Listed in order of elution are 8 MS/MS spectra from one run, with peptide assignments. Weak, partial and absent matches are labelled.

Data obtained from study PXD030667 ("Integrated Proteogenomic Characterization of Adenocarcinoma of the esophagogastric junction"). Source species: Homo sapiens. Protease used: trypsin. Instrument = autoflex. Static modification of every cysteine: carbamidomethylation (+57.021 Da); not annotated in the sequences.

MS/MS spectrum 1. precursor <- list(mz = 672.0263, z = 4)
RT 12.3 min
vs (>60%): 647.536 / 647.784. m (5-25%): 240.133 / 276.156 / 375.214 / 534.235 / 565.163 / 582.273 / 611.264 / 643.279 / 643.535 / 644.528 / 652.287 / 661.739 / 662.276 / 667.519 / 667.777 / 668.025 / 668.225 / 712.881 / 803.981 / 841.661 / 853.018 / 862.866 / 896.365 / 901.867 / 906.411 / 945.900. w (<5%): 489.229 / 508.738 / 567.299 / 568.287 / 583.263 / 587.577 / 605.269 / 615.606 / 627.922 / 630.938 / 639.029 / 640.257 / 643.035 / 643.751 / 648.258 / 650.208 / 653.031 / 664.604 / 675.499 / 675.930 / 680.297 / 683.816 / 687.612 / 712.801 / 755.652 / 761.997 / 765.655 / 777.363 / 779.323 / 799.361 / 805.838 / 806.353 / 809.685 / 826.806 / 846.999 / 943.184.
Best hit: none found
Measured neutral mass: 2684.076 Da

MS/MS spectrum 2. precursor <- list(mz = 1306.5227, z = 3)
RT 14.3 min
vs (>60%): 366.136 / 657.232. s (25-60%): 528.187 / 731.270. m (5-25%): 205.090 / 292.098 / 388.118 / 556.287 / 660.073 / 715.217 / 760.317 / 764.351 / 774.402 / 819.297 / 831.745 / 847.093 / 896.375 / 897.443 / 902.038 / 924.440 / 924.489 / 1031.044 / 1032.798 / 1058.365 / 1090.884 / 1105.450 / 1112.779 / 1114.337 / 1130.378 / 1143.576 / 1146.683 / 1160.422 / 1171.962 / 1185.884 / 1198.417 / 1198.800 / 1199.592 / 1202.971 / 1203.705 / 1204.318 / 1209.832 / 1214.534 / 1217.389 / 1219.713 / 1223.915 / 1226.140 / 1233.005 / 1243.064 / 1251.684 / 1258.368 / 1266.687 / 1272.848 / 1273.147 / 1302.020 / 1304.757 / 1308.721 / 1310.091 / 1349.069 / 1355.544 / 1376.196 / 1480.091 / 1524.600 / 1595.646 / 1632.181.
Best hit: (pyro)-QSGDVTCNCTDGRVAPSCLTCVGHCSNGGSCTMNSK 0.50; else other 0.50
Measured neutral mass: 3916.546 Da
Annotation: 1595.65 y15, 1349.07 y25++, 731.27 b7, 1202.97 b22-NH3++, 1480.09 b27-H2O++

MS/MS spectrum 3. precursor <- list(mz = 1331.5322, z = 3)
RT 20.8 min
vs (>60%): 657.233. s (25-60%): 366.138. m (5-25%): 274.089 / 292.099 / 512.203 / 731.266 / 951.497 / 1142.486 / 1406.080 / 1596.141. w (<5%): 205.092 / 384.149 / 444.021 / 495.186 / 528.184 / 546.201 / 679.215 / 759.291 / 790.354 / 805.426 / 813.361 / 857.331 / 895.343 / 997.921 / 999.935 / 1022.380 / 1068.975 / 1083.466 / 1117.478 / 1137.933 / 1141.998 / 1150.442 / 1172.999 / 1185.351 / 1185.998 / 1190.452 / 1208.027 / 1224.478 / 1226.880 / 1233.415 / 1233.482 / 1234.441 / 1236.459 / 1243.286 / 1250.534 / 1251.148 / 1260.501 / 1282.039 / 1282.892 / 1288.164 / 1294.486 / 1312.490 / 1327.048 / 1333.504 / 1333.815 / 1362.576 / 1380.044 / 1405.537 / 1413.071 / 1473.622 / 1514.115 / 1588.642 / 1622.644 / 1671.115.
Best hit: unknown
Measured neutral mass: 3991.575 Da

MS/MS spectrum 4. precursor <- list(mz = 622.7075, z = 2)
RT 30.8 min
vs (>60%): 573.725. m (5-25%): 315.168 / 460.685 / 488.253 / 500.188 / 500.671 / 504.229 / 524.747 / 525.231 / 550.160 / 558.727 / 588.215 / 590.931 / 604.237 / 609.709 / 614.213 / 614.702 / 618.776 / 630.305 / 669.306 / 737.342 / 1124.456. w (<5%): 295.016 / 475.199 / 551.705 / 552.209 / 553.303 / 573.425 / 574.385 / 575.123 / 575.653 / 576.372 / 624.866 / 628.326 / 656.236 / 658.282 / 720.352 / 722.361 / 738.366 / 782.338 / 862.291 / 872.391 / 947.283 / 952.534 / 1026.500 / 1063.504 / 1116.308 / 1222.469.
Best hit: no reliable match
Measured neutral mass: 1243.400 Da

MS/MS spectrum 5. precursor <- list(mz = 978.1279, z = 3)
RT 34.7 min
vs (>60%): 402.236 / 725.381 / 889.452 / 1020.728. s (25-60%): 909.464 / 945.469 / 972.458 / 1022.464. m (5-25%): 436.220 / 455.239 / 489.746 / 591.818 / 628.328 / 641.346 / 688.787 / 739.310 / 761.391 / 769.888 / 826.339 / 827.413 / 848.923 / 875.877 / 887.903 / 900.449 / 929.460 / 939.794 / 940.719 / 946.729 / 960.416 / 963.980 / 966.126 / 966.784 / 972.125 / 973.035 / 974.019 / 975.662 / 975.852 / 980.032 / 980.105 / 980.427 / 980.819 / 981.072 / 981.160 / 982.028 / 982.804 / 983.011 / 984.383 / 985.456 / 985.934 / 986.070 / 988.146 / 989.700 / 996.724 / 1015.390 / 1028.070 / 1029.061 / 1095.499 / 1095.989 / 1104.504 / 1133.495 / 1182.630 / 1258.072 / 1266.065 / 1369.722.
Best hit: unassigned
Measured neutral mass: 2931.362 Da

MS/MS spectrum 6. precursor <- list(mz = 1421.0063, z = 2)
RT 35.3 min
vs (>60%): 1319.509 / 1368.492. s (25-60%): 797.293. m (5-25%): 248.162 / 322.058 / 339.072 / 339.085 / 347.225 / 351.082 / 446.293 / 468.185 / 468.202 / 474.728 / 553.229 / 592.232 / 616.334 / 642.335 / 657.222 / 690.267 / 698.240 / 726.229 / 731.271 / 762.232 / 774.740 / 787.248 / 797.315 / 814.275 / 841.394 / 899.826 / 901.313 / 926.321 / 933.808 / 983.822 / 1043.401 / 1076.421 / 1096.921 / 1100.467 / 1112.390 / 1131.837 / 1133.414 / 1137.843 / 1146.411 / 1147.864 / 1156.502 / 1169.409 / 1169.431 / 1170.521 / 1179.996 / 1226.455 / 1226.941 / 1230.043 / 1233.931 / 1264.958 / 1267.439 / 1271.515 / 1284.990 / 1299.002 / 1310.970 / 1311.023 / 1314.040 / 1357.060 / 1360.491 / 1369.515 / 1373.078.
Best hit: not identified
Measured neutral mass: 2839.998 Da

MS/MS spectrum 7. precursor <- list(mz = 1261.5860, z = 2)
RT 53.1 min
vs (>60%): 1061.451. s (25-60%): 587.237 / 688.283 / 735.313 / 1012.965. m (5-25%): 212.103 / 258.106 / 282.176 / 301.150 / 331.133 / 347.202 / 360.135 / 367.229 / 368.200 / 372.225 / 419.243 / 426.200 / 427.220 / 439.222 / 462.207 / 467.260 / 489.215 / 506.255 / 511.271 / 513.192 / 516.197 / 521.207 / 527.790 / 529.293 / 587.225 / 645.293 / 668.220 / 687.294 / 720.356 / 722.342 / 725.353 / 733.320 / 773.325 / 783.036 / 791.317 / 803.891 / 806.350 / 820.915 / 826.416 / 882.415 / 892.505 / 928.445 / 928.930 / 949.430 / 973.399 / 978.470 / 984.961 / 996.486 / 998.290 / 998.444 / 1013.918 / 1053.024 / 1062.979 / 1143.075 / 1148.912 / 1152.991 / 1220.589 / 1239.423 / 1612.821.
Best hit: no reliable match
Measured neutral mass: 2521.157 Da

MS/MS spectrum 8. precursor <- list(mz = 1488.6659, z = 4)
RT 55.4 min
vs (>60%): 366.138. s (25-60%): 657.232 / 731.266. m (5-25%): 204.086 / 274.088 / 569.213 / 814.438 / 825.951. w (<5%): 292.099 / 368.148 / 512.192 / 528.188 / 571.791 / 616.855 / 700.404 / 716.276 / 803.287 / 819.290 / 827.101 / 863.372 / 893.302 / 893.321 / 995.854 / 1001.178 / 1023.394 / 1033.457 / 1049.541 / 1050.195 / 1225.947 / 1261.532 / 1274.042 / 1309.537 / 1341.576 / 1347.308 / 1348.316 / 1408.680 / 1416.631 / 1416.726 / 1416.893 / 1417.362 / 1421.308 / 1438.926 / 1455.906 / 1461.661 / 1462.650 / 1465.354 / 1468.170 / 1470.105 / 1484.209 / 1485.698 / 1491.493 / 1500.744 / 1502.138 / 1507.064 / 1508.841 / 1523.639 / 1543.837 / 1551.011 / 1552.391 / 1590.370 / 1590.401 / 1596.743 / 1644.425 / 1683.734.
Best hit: none found
Measured neutral mass: 5950.634 Da